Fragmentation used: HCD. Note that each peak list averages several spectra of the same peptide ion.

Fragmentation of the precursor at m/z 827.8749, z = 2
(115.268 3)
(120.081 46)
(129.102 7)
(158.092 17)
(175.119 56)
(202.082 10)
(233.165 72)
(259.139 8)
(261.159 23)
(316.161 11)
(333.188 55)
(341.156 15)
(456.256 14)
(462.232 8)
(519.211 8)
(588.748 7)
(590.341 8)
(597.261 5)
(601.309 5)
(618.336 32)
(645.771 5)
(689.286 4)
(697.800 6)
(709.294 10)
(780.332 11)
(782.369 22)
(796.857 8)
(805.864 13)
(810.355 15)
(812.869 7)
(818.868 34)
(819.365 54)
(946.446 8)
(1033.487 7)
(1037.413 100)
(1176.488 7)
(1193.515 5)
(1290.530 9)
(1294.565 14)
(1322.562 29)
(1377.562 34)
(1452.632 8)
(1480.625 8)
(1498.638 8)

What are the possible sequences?
* FISNRPC[+57.0215]ASC[+57.0215]EGTR [secure]

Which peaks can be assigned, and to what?
imm(F) at 120.08, y1-NH3 at 158.09, y1 at 175.12, internal SN at 202.08, a2 at 233.17, y2-NH3 at 259.14, b2 at 261.16, y3-NH3 at 316.16, y3 at 333.19, b4 at 462.23, y9^2 at 519.21, b10-NH3^2 at 588.75, a5 at 590.34, b10^2 at 597.26, b5-NH3 at 601.31, b5 at 618.34, y11-NH3^2 at 645.77, y12-NH3^2 at 689.29, y12^2 at 697.80, y6 at 709.29, y7 at 780.33, precursor-H2O^2 at 818.87, precursor-NH3^2 at 819.37, b8 at 946.45, b9 at 1033.49, y9 at 1037.41, b10-NH3 at 1176.49, b10 at 1193.52, y11-NH3 at 1290.53, a11 at 1294.57, b11 at 1322.56, y12-NH3 at 1377.56, a13 at 1452.63, b13 at 1480.63

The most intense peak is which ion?
m/z 1037.413 is due to y9, that is, the last 9 residues (PCASCEGTR), charge 1+.

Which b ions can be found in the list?
b2, b4, b5, b8, b9, b10, b11 and b13.

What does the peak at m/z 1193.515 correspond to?
The peak at m/z 1193.515 is the ion b10, which here means the first 10 residues (FISNRPCASC), charge 1+.